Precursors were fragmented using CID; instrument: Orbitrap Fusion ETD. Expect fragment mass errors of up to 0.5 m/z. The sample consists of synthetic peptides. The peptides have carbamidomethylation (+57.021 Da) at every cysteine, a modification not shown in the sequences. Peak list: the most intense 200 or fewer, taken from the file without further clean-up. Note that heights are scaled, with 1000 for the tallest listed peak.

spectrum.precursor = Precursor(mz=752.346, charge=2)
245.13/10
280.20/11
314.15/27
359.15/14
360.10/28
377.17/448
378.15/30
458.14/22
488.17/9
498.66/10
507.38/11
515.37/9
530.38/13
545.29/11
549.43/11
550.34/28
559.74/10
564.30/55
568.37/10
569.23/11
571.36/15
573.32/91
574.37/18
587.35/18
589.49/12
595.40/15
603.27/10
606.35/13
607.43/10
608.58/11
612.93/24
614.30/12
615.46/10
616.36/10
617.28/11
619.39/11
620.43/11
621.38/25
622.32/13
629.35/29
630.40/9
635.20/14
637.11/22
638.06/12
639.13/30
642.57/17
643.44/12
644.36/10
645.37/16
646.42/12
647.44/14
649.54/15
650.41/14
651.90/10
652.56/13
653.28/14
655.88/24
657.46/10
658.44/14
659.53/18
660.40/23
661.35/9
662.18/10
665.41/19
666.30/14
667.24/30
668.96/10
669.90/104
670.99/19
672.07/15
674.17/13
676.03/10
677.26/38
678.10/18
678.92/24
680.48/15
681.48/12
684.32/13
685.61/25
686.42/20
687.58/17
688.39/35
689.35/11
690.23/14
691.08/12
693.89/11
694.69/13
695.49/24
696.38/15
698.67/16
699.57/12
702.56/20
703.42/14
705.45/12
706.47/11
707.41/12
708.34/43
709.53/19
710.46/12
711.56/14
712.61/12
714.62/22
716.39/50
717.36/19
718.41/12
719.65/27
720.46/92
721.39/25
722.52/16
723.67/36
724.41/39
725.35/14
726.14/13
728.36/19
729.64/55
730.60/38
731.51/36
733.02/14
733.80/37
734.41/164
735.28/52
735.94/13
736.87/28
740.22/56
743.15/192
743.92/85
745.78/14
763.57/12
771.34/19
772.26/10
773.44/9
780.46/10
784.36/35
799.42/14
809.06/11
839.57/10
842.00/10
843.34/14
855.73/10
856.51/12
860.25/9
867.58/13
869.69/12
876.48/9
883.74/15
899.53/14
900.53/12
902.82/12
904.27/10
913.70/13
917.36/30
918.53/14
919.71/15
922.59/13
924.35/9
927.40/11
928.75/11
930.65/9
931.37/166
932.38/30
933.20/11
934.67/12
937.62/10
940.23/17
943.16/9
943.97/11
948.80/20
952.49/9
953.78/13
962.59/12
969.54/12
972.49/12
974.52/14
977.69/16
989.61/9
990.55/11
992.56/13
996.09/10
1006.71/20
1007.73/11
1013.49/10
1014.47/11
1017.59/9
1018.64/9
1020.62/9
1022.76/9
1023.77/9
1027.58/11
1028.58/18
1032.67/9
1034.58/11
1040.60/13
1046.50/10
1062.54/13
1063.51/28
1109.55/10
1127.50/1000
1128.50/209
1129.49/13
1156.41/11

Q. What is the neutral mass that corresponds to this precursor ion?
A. 1502.677 Da. Working: subtract the proton mass 1.00728 from the m/z, then multiply by 2.

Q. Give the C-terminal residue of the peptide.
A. Phenylalanine, i.e. F.

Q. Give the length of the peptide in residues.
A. Residue count: 13.

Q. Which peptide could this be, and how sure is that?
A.
1. LPHSEGYM[+15.9949]PVPNF (90%)

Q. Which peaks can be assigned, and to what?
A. y3 (377.17), y5 (573.32), y6 (720.46), b5 (564.30), b6 (621.38), b7 (784.36), b8 (931.37), b10 (1127.50), b12(2+) (669.90), y3-NH3 (360.10), precursor-H2O(2+) (743.15), y3+i (378.15), y5+i (574.37), b6+i (622.32), y6+i (721.39), b8+i (932.38), b10+i (1128.50)